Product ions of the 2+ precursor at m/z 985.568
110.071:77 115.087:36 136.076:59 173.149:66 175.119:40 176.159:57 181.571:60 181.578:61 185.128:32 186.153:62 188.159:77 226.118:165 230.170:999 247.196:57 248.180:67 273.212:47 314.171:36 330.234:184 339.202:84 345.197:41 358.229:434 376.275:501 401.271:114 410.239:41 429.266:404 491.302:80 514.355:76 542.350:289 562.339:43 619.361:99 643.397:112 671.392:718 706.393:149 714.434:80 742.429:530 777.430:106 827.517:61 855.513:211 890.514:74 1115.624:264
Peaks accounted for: y1 +K(tmt) at 376.28; y2 +D at 491.30; y3 +A at 562.34; y4 +G at 619.36; y5 +S at 706.39; y6 +A at 777.43; y7 +L at 890.51; y9 +PQ at 1115.62; b1 +(tmt)-Q at 358.23; b2 +A at 429.27; b3 +L at 542.35; b4 +E at 671.39; b5 +A at 742.43; b6 +L at 855.51; a1 at 330.23; a2 at 401.27; a3 at 514.36; a4 at 643.40; a5 at 714.43; a6 at 827.52; int. AL at 185.13; int. PQ at 226.12; int. ALE at 314.17; int. LPQ at 339.20; int. ALPQ at 410.24; intact tag at 230.17
Match: (tmt)-QALEALPQLASGADK(tmt)
Match confidence: secure
Modified residues: a TMT 6/10/11-plex tag on the N-terminus and a TMT 6/10/11-plex tag on K15
Chemical formula: C81[13C]8H150N20[15N]2O27
Monoisotopic mass: 1969.1250 Da
Cleavages seen: 13 of 14
Observed mass: 1969.121 Da
Order not fixed by the main ion series: P7-Q8

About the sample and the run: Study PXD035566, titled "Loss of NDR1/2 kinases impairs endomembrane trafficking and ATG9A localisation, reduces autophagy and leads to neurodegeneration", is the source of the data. The sample was taken from Mus musculus. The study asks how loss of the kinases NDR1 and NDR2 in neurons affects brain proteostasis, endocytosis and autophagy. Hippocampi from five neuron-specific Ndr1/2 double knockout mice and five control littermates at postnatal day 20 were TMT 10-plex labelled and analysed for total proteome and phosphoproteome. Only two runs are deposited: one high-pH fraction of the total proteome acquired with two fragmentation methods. Sample details: strain: C57BL/6J background; material: hippocampus; time: postnatal day 20; extract: total proteome (phospho-enrichment flow-through), high-pH reversed-phase fraction; tmt mix: 5 control and 5 Ndr1/2 double knockout hippocampi; fraction: high-pH fraction 4. Proteins were digested with trypsin. Spectra were acquired by HCD fragmentation; the instrument was Orbitrap Eclipse.